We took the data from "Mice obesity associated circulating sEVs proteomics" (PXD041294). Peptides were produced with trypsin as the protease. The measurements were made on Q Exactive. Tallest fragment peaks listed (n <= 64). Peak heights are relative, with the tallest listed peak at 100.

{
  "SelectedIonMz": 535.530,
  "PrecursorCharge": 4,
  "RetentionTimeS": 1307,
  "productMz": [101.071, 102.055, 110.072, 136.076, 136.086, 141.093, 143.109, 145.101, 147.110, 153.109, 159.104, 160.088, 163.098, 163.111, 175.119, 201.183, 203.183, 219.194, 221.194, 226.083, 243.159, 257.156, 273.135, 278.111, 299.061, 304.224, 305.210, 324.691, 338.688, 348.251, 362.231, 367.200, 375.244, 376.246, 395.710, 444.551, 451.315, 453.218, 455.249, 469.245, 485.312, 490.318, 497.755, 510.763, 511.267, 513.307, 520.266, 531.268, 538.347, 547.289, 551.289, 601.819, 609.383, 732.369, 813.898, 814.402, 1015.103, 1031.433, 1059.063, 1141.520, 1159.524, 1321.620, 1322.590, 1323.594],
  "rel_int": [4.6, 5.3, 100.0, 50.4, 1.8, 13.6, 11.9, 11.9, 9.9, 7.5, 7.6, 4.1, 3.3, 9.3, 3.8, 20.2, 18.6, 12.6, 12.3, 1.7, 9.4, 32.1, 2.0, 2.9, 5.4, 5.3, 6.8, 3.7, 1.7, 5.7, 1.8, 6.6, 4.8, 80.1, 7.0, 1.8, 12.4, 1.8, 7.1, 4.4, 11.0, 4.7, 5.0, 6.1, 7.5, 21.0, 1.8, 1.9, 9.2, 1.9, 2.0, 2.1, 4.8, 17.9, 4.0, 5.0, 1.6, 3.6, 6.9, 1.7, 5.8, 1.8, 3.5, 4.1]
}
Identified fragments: y1 451.315; y2 538.347; y3 609.383; y7²⁺ 551.289; y8²⁺ 601.819; y11²⁺ 732.369; y12²⁺ 813.898; b1 376.246; b2 513.307; b2²⁺ 257.156; b3²⁺ 338.688; b4²⁺ 367.200; b5²⁺ 395.710; b6²⁺ 469.245; b7-H2O²⁺ 510.763; a1 348.251; a2 485.312; precursor-NH3⁴⁺ 531.268; int YGG 278.111; imm. Q 101.071; imm. H 110.072; imm. Y 136.076; whole tag 305.210; b7-H2O²⁺+i 511.267; y12²⁺+i 814.402
Best candidate: (itraq8)-AHYGGFTVQNEASK(itraq8), carrying a sodium ion in place of a proton (+21.982 Da) at an undetermined site 90%